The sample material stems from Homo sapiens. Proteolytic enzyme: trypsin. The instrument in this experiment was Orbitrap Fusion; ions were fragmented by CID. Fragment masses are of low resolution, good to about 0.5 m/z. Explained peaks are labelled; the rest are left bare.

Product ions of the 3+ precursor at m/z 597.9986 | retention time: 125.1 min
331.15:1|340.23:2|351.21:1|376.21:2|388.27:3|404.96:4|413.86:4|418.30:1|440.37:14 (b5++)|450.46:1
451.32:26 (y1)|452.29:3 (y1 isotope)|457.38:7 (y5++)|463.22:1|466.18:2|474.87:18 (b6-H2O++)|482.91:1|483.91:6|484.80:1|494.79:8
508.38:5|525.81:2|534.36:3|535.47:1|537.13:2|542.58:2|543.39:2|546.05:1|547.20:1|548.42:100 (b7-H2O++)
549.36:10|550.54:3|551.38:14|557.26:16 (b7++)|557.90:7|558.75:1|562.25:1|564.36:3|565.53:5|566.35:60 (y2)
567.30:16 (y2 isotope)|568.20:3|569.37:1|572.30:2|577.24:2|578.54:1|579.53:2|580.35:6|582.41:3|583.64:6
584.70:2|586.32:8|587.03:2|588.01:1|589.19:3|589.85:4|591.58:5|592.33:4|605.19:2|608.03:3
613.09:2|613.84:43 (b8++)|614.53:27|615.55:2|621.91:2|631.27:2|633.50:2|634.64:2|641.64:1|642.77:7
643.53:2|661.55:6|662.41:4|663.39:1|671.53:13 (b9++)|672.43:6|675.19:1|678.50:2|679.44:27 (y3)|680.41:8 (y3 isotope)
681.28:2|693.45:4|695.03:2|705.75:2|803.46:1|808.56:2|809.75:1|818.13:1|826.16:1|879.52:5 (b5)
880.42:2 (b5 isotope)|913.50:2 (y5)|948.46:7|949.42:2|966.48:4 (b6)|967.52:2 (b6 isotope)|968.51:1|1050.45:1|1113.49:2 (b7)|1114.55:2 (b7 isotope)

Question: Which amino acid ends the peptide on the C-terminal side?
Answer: K (lysine).

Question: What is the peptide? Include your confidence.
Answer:
- [TMTpro]-NNQFASFIDK[TMTpro] - 99%

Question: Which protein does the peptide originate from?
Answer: Keratin, type II cytoskeletal 78 (KRT78, Q8N1N4), residues 119 to 128 (other genes whose proteins hold it: 1).